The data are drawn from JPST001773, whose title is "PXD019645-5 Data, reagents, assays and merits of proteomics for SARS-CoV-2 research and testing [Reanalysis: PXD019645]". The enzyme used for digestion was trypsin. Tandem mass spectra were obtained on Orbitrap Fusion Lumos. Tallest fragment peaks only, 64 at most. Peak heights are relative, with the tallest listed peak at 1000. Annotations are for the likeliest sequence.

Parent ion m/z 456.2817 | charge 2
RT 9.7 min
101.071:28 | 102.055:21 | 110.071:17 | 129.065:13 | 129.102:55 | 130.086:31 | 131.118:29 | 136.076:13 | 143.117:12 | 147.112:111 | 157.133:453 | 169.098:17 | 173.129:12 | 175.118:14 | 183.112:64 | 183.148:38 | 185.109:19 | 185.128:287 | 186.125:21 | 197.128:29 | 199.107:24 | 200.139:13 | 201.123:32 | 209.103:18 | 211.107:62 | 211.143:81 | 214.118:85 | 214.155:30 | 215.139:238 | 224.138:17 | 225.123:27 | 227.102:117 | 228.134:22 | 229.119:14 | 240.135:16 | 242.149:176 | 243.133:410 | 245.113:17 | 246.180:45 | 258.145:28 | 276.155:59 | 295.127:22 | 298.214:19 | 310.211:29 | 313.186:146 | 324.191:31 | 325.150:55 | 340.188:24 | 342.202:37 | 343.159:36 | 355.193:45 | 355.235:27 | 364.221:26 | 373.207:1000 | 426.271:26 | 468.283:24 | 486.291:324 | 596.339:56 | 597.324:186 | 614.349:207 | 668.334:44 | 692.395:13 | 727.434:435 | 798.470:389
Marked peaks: 147.112 y1; 276.155 y2; 373.207 y3; 486.291 y4; 614.349 y5; 727.434 y6; 364.221 y6^2+; 798.470 y7; 185.128 b2; 298.214 b3; 426.271 b4; 129.102 y1-18; 130.086 y1-17; 258.145 y2-18; 468.283 y4-18; 596.339 y5-18; 597.324 y5-17; 157.133 a2; 183.148 internal LP-28; 199.107 internal PE-28; 211.143 internal LP; 214.155 internal IQ-28; 227.102 internal PE; 242.149 internal IQ; 313.186 internal AIQ; 340.188 internal LPE; 355.235 internal IQL; 101.071 Imm-Q; 102.055 Imm-E
Best hit: LAIQLPEK (very high, 99%)
Calculated monoisotopic mass: 910.5488 Da
Mass error: +0.1 ppm
Intensity explained: 74%
Residues whose order the peaks leave open: none